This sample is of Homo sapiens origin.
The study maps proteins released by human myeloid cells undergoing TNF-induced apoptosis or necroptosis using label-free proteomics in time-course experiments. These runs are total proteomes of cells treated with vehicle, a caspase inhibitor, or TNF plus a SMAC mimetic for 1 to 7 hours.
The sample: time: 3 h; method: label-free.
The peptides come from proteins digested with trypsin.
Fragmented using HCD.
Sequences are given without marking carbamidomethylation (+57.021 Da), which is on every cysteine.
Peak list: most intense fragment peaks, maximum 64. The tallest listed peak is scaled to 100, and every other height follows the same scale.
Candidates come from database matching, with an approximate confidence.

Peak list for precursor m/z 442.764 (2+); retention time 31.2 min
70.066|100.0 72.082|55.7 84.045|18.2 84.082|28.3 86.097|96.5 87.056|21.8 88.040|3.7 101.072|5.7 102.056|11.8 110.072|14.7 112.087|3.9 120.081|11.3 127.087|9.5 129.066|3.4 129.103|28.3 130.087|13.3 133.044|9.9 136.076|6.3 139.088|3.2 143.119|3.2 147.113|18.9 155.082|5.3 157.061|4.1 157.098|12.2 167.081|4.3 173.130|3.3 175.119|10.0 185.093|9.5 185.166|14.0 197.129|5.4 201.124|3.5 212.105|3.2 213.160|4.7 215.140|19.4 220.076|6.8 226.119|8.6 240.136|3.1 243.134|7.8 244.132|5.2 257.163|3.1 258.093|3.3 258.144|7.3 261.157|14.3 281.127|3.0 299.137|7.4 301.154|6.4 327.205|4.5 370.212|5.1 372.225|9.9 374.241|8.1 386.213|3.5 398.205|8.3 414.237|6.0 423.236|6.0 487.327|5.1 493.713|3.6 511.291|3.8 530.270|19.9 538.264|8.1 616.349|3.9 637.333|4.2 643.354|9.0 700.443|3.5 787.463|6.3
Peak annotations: 147.113 -> y1 +K, 261.157 -> y2 +N, 374.241 -> y3 +I, 487.327 -> y4 +L, 700.443 -> y6 +NV, 787.463 -> y7 +S, 185.093 -> b2 +PS, 299.137 -> b3 +N, 398.205 -> b4 +V, 511.291 -> b5 +L, 129.103 -> y1-H2O, 130.087 -> y1-NH3, 244.132 -> y2-NH3, 167.081 -> b2-H2O, 281.127 -> b3-H2O, 157.098 -> a2, 370.212 -> a4, 185.166 -> internal-VL-CO, 213.160 -> internal-VL, 301.154 -> internal-SNV, 327.205 -> internal-NVL, 414.237 -> internal-SNVL, 70.066 -> immonium P, 72.082 -> immonium V, 84.082 -> immonium K-NH3, 86.097 -> immonium L/I, 87.056 -> immonium N
Peptide call: PSNVLINK
ID confidence: secure
Theoretical neutral mass: 883.5127 Da; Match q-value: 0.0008; Organism: Homo sapiens; Order taken from the database: none